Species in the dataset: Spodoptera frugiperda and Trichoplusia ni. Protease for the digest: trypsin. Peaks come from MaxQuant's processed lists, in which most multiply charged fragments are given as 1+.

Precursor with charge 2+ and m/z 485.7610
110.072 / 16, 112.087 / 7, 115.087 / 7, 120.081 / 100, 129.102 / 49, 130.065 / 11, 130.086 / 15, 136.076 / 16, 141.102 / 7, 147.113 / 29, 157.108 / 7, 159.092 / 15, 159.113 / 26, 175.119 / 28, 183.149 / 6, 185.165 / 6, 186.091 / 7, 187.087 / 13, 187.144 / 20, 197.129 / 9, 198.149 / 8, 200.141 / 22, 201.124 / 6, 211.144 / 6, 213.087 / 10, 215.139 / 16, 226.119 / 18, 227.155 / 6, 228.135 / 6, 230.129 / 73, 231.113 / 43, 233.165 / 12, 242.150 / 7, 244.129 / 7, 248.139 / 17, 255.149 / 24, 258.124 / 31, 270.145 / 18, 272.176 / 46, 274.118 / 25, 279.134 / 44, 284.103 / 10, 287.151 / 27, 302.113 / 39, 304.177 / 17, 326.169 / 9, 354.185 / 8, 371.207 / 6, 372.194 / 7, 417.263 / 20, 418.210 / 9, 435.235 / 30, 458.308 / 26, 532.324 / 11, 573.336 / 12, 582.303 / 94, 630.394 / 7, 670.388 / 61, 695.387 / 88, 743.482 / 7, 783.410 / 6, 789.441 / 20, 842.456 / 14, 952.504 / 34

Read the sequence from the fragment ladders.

The precursor is at m/z 485.7610, its charge is 2+, and its neutral mass is 969.507 Da.

We read the y series from the C-terminus, starting from water plus a proton (19.018):
y2 279.134: +260.116 = possibly L/I + M(+15.99), or P + Y
y3 435.235: +156.101 = R
y4 582.303: +147.068 = F
y5 695.387: +113.084 = L/I
y6 842.456: +147.069 = F
Step from the final y ion to the whole peptide (MH+): 128.06 = Q

From these steps alone: QFLFR[gap 260.116]. I and L are not distinguished.

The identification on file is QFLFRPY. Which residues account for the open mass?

Gap 260.116 -> PY (260.116)
Its calculated mass is 969.507 Da, and the precursor gives 969.507.

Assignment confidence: near certain, 99%
Fragment matches: [(112.087, "immonium R-17"), (120.081, "immonium F"), (136.076, "immonium Y"), (248.139, "a2"), (258.124, "b2-18"), (279.134, "y2"), (371.207, "b3-18"), (372.194, "b3-17"), (417.263, "int. LFR"), (418.210, "y3-17"), (435.235, "y3"), (582.303, "y4"), (695.387, "y5"), (789.441, "b6"), (842.456, "y6")]